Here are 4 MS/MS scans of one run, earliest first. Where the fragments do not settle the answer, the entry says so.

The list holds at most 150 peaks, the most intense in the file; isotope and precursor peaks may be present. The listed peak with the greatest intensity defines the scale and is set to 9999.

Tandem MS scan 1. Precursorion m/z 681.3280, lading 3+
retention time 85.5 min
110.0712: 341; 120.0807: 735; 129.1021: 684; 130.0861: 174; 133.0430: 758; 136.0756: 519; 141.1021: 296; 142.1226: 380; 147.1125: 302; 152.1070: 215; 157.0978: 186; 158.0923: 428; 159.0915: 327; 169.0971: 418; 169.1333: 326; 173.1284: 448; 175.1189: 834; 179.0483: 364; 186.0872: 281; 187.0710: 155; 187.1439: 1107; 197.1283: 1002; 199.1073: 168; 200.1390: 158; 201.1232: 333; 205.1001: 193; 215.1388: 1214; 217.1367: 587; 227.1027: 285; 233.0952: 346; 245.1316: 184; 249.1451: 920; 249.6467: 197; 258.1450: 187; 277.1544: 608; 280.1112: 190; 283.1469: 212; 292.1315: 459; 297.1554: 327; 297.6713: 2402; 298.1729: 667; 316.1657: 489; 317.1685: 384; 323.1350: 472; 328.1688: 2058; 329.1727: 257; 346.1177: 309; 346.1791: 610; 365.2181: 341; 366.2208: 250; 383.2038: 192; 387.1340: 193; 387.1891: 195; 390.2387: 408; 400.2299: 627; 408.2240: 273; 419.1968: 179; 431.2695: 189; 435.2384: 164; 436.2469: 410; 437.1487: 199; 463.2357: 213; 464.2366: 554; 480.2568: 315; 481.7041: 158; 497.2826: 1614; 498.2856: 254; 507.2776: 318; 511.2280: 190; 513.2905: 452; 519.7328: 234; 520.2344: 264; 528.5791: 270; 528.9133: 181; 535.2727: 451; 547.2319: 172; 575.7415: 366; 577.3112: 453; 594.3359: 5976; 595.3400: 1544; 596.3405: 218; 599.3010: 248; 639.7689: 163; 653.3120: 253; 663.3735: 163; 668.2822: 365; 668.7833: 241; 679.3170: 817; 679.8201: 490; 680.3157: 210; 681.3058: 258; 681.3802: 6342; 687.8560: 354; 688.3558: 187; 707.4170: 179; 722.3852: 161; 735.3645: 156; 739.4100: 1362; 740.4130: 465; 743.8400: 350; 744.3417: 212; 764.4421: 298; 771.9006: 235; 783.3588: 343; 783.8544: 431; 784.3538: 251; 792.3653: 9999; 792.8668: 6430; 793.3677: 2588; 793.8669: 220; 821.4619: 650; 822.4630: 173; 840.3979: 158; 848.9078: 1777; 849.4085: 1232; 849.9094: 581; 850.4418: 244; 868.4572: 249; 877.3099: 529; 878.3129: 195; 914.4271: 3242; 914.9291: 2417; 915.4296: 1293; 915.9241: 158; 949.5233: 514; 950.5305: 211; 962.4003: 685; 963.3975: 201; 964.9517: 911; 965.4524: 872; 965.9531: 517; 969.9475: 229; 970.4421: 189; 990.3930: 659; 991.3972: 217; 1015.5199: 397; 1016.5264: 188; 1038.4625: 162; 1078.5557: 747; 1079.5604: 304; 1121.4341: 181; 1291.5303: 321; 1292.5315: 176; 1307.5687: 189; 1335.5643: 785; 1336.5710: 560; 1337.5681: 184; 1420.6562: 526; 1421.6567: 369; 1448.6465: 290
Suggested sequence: LTMLPEC[+57.0215]PEGAGGLPPPQR plus a sodium ion in place of a proton (+21.982 Da), site not determined (confidence 0.90)
Taxon: Bos taurus | Neutral mass: 2040.962 Da
Peak annotations:
ion	m/z
y15 2+	792.3653
y15 2+ 13C	792.8668
y5	594.3359
y17 2+	914.4271
y15 2+ 13C2	793.3677
y17 2+ 13C	914.9291
y5 2+	297.6713
b3-H2O	328.1688
y16 2+	848.9078
y4	497.2826
y5 13C	595.3400
y17 2+ 13C2	915.4296
y16 2+ 13C	849.4085
b2	215.1388
a2	187.1439
b2-H2O	197.1283
y4 2+	249.1451
y18 2+	964.9517
y18 2+ 13C	965.4524
y1	175.1189
y13 2+	679.3170
b13	1335.5643
imm(C(cam))	133.0430
y5 2+ 13C	298.1729
y8	821.4619
y3	400.2299
b3	346.1791
int. ML-CO	217.1367
y16 2+ 13C2	849.9094
b13 13C	1336.5710
a14	1420.6562
y18 2+ 13C2	965.9531
y10	949.5233
y13 2+ 13C	679.8201
y5-NH3	577.3112
y15-NH3 2+	783.8544
y1-NH3	158.0923
a14 13C	1421.6567
y14 2+	743.8400
int. TM	233.0952
y15-H2O 2+	783.3588
int. GLPP	365.2181
y4-NH3	480.2568
y7	764.4421
b14	1448.6465
int. PE	227.1027
int. GAG	186.0872
b3-H2O 13C	329.1727
y4 13C	498.2856
y15-NH3 2+ 13C	784.3538
y12 2+	599.3010
y15 2+ 13C3	793.8669
y5 13C2	596.3405
y14 2+ 13C	744.3417
y10 13C	950.5305
y13 2+ 13C2	680.3157
y4 2+ 13C	249.6467
int. PEC[+57.0215]	387.1340
int. TM-CO	205.1001
y3-NH3	383.2038
a13	1307.5687
int. ML	245.1316
b13 13C2	1337.5681
y6	707.4170
y8 13C	822.4630
int. PE-CO	199.1073
y17 2+ 13C3	915.9241
y16-NH3 2+	840.3979

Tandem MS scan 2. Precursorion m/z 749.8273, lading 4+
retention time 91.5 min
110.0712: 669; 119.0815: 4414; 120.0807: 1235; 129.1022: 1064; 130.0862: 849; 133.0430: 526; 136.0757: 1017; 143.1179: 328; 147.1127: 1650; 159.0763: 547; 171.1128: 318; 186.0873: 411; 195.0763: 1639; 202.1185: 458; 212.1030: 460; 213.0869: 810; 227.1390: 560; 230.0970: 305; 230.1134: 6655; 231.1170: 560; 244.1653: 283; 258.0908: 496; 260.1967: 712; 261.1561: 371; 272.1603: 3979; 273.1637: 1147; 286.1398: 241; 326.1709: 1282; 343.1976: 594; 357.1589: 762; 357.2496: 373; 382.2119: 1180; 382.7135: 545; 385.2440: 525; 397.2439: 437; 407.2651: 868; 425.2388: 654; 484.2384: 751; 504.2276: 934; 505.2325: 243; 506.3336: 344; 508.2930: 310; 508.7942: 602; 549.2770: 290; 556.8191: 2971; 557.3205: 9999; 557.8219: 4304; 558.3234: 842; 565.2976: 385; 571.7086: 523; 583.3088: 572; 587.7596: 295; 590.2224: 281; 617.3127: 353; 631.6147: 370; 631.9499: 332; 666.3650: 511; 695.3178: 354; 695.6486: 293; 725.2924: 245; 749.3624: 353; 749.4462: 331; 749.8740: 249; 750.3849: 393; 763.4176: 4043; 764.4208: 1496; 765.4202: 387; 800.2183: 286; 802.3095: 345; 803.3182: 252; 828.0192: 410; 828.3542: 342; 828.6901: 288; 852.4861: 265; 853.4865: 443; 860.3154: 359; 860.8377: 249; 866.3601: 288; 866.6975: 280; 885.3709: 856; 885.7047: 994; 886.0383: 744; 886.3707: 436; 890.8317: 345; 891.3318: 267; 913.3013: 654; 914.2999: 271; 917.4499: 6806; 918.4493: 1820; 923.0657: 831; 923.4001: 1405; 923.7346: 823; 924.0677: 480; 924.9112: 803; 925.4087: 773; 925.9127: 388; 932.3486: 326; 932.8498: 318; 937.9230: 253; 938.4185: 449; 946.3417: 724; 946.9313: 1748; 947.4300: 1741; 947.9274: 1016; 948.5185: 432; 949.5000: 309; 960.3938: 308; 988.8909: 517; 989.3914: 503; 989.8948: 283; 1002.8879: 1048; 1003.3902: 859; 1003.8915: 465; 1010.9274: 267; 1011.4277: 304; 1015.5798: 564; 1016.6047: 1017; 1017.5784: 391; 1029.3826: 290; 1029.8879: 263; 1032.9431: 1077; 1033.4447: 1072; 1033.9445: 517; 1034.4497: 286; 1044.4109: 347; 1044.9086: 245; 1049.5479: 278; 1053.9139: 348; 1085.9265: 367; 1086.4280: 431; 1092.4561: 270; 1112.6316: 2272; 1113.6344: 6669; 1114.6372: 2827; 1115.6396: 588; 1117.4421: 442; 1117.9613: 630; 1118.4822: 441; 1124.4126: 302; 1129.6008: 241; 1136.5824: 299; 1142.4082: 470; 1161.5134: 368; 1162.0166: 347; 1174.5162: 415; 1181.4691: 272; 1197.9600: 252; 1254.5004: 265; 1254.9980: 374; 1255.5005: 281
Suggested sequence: unidentified
Neutral mass: 2995.280 Da

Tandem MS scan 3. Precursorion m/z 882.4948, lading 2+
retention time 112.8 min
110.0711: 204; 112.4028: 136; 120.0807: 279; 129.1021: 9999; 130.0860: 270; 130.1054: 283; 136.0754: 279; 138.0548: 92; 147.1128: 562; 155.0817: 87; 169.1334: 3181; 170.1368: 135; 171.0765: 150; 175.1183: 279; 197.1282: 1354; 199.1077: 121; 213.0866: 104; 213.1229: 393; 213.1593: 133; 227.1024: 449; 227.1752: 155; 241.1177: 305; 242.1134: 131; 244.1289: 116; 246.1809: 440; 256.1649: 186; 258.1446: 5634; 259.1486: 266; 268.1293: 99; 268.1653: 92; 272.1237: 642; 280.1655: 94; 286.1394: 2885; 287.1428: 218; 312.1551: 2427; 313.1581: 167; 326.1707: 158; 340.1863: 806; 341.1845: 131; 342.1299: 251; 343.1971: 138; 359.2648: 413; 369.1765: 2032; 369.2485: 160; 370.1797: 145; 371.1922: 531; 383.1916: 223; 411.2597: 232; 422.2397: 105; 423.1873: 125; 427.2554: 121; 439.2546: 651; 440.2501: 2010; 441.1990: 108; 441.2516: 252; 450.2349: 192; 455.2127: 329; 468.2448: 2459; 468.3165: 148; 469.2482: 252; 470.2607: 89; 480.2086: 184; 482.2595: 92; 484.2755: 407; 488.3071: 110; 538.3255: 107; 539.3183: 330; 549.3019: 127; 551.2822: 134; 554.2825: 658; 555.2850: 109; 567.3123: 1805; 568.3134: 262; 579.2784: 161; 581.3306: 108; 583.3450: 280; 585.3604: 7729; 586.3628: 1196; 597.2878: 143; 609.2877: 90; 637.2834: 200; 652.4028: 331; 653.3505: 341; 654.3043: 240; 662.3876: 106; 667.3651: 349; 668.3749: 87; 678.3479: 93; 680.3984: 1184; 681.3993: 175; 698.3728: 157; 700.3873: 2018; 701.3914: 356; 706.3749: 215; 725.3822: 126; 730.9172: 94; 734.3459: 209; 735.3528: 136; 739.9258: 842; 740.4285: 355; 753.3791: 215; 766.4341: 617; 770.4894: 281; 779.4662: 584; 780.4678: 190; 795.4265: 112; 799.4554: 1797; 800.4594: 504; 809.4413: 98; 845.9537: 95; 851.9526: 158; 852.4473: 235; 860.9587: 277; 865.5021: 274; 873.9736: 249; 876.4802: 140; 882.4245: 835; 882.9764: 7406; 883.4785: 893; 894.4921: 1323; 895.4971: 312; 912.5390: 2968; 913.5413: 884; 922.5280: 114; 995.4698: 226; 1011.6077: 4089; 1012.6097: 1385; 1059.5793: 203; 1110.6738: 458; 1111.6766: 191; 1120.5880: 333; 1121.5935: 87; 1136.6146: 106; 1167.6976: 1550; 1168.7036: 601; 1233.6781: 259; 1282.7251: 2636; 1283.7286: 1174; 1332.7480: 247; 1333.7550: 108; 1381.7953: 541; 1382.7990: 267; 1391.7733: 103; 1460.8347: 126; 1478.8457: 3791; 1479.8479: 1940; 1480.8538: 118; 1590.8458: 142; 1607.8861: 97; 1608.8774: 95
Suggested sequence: [+57.0215]-VEPVDGVVLVDPELVK (confidence 0.45); else VE[+57.0215]PVDGVVLVDPELVK (confidence 0.25); else none of these (confidence 0.30)
The peaks do not settle the modification site.
Neutral mass: 1762.975 Da
Peak annotations for the leading candidate:
ion	m/z
a1	129.1021
y5	585.3604
a2	258.1446
y9	1011.6077
y14	1478.8457
int. PV-CO	169.1334
y8	912.5390
b2	286.1394
y12	1282.7251
int. PVDGV	468.2448
int. PVD	312.1551
int. PVDG	369.1765
y6	700.3873
y14 13C	1479.8479
int. PVDGVV	567.3123
y7	799.4554
y11	1167.6976
y9 13C	1012.6097
int. PV	197.1282
y5 13C	586.3628
y12 13C	1283.7286
y8 13C	913.5413
y14 2+	739.9258
int. PEL	340.1863
int. PELV	439.2546
int. VDG	272.1237
y11 13C	1168.7036
y1	147.1128
y13	1381.7953
int. VDGV	371.1922
y7 13C	800.4594
y10	1110.6738
int. EP	227.1024
y2	246.1809
y3	359.2648
y6 13C	701.3914
y14 2+ 13C	740.4285
int. DPEL	455.2127
a1 13C	130.1054
y1-NH3	130.0860
y13 13C	1382.7990
a2 13C	259.1486
int. PVDGVV 13C	568.3134
int. PVDGV 13C	469.2482
int. DPE	342.1299
prec-NH3 2+	873.9736
b6	654.3043
b8	852.4473
b3	383.1916
b2 13C	287.1428
b7	753.3791
y10 13C	1111.6766
int. GVV	256.1649
int. PVD 13C	313.1581
b5-H2O	579.2784
int. GVVL	369.2485
int. EPV	326.1707
int. PVDG 13C	370.1797
b5	597.2878
int. PV-CO 13C	170.1368
int. VL	213.1593
y14-H2O	1460.8347
a7	725.3822
int. EP-CO	199.1077
int. VLVD	427.2554
y14 13C2	1480.8538
y4	488.3071
int. EPVD	441.1990
int. DP	213.0866
b2-H2O	268.1293
y15	1607.8861
y15 13C	1608.8774
y14-H2O 2+	730.9172
b4	482.2595

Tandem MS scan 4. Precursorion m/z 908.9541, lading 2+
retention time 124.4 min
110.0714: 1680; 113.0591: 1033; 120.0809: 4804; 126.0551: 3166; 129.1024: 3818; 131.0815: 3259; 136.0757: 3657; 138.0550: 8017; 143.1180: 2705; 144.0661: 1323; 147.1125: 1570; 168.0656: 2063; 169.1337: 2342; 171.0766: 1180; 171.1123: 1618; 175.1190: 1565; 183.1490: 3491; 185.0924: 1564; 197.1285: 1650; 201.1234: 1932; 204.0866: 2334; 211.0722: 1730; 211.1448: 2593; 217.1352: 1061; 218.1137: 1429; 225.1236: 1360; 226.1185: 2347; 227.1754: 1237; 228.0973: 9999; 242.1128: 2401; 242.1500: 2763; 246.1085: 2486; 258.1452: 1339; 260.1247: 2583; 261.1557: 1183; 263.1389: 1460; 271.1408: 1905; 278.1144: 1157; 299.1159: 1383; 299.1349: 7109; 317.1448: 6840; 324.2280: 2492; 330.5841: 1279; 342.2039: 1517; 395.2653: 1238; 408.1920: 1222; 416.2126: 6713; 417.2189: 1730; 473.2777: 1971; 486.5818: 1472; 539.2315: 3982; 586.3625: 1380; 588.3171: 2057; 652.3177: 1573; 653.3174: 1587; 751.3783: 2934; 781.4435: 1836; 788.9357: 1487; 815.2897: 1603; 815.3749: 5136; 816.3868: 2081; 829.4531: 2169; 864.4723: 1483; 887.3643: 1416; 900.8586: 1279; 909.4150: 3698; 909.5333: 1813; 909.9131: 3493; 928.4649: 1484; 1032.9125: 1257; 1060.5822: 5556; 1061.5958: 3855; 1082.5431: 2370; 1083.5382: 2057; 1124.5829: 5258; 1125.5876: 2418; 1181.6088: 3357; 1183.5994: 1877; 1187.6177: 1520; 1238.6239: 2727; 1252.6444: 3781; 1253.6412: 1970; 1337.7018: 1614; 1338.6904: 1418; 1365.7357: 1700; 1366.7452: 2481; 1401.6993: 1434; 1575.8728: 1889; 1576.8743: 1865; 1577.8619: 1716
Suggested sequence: [+57.0215]-TSAVYNPVIYIMM[+15.9949]NK (confidence 0.70); else none of these (confidence 0.30)
Neutral mass: 1815.894 Da
Peak annotations:
ion	m/z
b2-H2O	228.0973
b3-H2O	299.1349
b3	317.1448
b4	416.2126
y9-CH4SO	1060.5822
y9	1124.5829
y6	815.3749
y4	539.2315
y1-H2O	129.1024
imm(Y)	136.0757
a1	131.0815
y6-CH4SO	751.3783
y10	1238.6239
b2	246.1085
y9 13C	1125.5876
y5-CH4SO	588.3171
int. PVIY	473.2777
b4 13C	417.2189
y5	652.3177
y1	147.1125
y7	928.4649
y11	1401.6993
a2	218.1137
int. PVIYI	586.3625
int. SAV	258.1452
y3	408.1920
y2	261.1557

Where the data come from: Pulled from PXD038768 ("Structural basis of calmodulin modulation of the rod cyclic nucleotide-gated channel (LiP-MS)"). This sample is of Bos taurus origin. Limited proteolysis coupled to mass spectrometry (LiP-MS) was used to map structural changes in the rod cyclic nucleotide-gated channel when it binds calmodulin, directly in native bovine rod outer segment membranes. Membrane suspensions were incubated with increasing amounts of calmodulin (0-3 ug) and briefly digested with proteinase K (LiP), or mock-treated with water as trypsin-only controls, in quadruplicates. Enzyme: trypsin. For these measurements the instrument was Orbitrap Exploris 480 and fragmentation was done by HCD.